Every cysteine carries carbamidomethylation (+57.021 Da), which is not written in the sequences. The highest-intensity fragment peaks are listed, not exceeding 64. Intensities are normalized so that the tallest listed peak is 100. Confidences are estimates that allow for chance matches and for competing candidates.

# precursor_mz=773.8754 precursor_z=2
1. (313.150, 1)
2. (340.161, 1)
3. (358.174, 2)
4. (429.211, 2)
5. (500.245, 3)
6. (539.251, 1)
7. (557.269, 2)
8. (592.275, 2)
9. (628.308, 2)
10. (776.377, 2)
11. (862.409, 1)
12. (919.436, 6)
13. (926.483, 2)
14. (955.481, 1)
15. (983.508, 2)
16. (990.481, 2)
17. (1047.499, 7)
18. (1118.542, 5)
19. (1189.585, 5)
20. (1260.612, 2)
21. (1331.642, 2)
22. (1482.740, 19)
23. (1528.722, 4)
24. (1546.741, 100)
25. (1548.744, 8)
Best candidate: SGAAAAAGAGGGRPGSGM[Oxidation]K
Confidence in the match: 99%
Modified residues: oxidation on M18 | Elemental formula: C60H103N23O23S | Theoretical neutral mass: 1545.7318 Da | Precursor error: +2.9 ppm | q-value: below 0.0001 | Protein: Potassium voltage-gated channel subfamily KQT member 5 (Kcnq5, Q9JK45) | Organism: Mus musculus | Order taken from the database: S1-A3, G11-R13, P14-K19
Identified fragments: 340.161 -> b5-H2O, 358.174 -> b5, 429.211 -> b6, 500.245 -> b7, 539.251 -> b8-H2O, 557.269 -> b8, 592.275 -> y6, 628.308 -> b9, 862.409 -> y9, 919.436 -> y10, 926.483 -> y11-CH4SO, 955.481 -> b13, 983.508 -> y12-CH4SO, 990.481 -> y11, 1047.499 -> y12, 1118.542 -> y13, 1189.585 -> y14, 1260.612 -> y15, 1331.642 -> y16, 1546.741 -> precursor

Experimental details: This sample is of Mus musculus origin. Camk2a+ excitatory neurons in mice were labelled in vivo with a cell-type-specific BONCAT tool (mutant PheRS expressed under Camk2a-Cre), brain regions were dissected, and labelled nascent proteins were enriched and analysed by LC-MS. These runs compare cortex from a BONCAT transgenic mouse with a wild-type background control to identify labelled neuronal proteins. Recorded for this sample: extract: BONCAT-labelled protein enrichment (DBCO beads). Enzyme: trypsin. Spectrometer: timsTOF Pro.